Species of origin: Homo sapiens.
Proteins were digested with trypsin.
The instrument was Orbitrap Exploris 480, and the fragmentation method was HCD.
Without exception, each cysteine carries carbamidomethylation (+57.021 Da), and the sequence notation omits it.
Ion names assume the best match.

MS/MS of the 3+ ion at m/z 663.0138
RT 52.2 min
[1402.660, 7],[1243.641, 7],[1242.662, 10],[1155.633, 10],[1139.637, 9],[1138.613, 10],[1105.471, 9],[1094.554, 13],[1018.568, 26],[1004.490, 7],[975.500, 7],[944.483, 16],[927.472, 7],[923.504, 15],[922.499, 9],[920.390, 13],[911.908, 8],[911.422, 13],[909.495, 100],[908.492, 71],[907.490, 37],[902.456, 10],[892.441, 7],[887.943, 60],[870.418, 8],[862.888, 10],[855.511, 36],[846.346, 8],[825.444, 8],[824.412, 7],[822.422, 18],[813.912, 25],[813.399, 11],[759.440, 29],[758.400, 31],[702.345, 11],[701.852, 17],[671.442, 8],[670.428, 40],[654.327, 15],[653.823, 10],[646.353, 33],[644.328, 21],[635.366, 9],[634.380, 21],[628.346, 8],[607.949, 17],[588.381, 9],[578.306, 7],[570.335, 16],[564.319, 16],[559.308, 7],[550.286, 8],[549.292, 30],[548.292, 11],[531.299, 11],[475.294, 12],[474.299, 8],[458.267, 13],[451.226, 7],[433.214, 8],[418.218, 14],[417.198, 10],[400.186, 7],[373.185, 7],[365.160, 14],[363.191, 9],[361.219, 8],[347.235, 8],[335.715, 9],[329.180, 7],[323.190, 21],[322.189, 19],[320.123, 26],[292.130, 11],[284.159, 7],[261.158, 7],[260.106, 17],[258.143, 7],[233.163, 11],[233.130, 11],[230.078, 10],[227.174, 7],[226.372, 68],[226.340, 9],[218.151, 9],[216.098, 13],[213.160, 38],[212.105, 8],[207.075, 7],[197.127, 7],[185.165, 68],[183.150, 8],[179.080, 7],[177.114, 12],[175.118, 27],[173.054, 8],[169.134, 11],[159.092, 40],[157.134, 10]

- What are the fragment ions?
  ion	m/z
y1 +R	175.118
y3 +SV	361.219
y4 +L	474.299
y6 +PV	670.428
y6^2+	335.715
y8 +GQ	855.511
y9 +Y	1018.568
y10 +H	1155.633
y11 +S	1242.662
y12^2+ +C	701.852
y13^2+ +L	758.400
y14^2+ +Q	822.422
y15^2+ +M	887.943
y16^2+ +L	944.483
b2 +VL	213.160
b14^2+	813.912
y10-17	1138.613
a2	185.165

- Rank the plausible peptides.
  1. VLMQLCSHYGQPVLSVR (confidence 99%)

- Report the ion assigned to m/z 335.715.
  What appears at m/z 335.715 is y6^2+, namely the last 6 residues (PVLSVR), charge 2+.

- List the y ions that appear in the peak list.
  y1, y3, y4, y6, y8, y9, y10, y11, y12, y13, y14, y15 and y16.